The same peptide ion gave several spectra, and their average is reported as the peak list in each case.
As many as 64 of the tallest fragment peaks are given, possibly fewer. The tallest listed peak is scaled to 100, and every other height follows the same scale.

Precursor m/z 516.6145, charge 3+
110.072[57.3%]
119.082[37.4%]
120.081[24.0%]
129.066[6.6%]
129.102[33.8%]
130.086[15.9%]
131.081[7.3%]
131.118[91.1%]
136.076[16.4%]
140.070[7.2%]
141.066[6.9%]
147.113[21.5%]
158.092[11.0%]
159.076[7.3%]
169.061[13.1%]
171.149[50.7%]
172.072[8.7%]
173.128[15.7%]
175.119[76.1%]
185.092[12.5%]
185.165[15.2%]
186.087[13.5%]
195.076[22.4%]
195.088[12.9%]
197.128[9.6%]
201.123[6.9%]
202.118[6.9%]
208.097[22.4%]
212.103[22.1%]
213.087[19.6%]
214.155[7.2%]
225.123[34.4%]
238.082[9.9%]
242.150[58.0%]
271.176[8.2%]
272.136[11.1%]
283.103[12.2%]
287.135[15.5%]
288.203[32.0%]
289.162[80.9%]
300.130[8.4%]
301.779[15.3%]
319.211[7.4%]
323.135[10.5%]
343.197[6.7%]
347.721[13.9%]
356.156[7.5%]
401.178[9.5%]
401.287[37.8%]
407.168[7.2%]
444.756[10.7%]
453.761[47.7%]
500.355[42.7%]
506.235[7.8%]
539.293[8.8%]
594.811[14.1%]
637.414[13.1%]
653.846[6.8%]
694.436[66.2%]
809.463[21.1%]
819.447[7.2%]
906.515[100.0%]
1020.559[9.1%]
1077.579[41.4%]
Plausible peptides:
  LQTQGNPDGHVILR (confidence 99%)
Mods: none
Elemental formula: C66H110N22O21
Bonds covered: 12 of 13
Organism: Escherichia coli
Order taken from the database: L1-Q2
Peak labels:
110.072 → imm(H)
158.092 → y1-NH3
172.072 → int(GN)
175.119 → y1
185.092 → int(PD-CO)
186.087 → int(QG)
195.088 → int(GH)
212.103 → int(NP)
213.087 → int(PD)
214.155 → a2
225.123 → b2-NH3
242.150 → b2
271.176 → y2-NH3
287.135 → int(TQG)
288.203 → y2
300.130 → int(QGN)
319.211 → y5^2+
343.197 → b3
347.721 → y6^2+
401.178 → int(TQGN)
401.287 → y3
407.168 → int(PDGH)
444.756 → y8-H2O^2+
453.761 → y8^2+
500.355 → y4
506.235 → int(PDGHV)
539.293 → y10^2+
594.811 → y11-NH3^2+
637.414 → y5
653.846 → y12^2+
694.436 → y6
809.463 → y7
906.515 → y8
1020.559 → y9
1077.579 → y10

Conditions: Origin (species): Escherichia coli. These are HCD spectra.